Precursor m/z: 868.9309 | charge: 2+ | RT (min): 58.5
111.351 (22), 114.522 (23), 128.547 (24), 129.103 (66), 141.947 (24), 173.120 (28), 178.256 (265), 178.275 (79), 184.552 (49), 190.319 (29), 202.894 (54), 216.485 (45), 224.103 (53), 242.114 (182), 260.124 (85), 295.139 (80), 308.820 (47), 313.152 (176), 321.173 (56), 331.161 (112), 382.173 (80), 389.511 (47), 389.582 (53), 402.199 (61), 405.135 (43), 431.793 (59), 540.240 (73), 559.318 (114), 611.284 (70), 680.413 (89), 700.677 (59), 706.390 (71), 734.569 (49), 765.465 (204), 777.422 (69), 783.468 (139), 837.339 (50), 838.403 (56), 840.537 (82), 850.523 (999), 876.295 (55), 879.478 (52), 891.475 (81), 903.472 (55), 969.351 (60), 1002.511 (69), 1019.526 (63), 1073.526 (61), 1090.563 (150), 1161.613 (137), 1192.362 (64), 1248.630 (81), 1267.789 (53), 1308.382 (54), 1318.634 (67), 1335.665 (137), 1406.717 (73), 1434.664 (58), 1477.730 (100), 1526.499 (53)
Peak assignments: b3-H2O 242.114; b3 260.124; b4-H2O 313.152; b4 331.161; b5 402.199; y5 559.318; y6 706.390; y7 777.422; y8 891.475; y9-NH3 1002.511; y9 1019.526; y10-NH3 1073.526; y10 1090.563; y11 1161.613; y12 1248.630; y13-NH3 1318.634; y13 1335.665; y14 1406.717
Call: ASTAASSAAQNAFKGNQI (firm)
Formula: C72H117N23O27
Calculated mass: 1735.8489 Da
Error: -1.0 ppm
Matched intensity: 33%
Cleavages seen: 11 of 17
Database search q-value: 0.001
Protein match: Secretory carrier-associated membrane protein 1 (SCAMP1, O15126)
Position in protein: 321-338
Protein's organism: Homo sapiens
Measured neutral mass: 1735.847 Da
Stretches of unproven order: A1-T3, K14-I18

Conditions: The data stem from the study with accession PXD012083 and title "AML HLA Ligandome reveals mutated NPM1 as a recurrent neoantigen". The sample material stems from Homo sapiens. Sample conditions: clinical group: acute myeloid leukemia; extract: HLA-bound peptides (immunoprecipitation). Prep note: protease digestion skipped. Peptides were fragmented with HCD.